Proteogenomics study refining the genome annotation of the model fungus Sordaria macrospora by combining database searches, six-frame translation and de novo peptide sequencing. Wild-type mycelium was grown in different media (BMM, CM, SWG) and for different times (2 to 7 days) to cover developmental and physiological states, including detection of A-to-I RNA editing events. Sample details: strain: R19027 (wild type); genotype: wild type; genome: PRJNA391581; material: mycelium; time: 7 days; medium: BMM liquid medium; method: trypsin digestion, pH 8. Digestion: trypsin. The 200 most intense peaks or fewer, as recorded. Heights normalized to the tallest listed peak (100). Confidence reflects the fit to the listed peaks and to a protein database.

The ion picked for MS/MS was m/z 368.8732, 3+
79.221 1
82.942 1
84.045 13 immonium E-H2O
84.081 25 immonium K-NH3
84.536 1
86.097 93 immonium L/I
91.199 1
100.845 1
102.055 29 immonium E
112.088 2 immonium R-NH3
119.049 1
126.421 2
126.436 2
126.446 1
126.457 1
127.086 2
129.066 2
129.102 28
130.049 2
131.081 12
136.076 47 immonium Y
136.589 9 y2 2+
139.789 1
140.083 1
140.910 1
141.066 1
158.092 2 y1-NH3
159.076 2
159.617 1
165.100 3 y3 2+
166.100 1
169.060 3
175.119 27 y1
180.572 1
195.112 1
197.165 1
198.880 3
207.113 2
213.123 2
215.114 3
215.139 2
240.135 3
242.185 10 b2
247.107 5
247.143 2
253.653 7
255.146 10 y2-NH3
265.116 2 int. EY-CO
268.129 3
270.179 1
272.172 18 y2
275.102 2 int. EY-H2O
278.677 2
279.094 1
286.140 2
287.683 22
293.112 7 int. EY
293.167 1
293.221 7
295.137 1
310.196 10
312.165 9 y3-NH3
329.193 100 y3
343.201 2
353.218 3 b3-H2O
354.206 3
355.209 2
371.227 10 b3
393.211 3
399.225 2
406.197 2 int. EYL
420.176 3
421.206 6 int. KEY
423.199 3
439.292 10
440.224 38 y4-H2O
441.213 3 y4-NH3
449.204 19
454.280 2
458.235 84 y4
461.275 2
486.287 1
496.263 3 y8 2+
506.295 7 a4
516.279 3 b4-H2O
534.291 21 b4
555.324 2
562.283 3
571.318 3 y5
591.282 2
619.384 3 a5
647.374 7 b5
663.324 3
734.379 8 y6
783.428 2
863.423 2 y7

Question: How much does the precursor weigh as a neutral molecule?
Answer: 1103.598 Da, i.e. (m/z − 1.00728) × 3.

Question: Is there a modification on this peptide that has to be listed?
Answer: No, none.

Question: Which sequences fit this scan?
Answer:
1. LKEYLEGPR, secure, 99%

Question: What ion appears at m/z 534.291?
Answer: m/z 534.291 is due to b4, that is, the first 4 residues (LKEY), charge 1+.

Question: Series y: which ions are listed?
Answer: y1, y2, y3, y4, y5, y6, y7 and y8.

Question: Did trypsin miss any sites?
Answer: Missed sites: 1, after K2.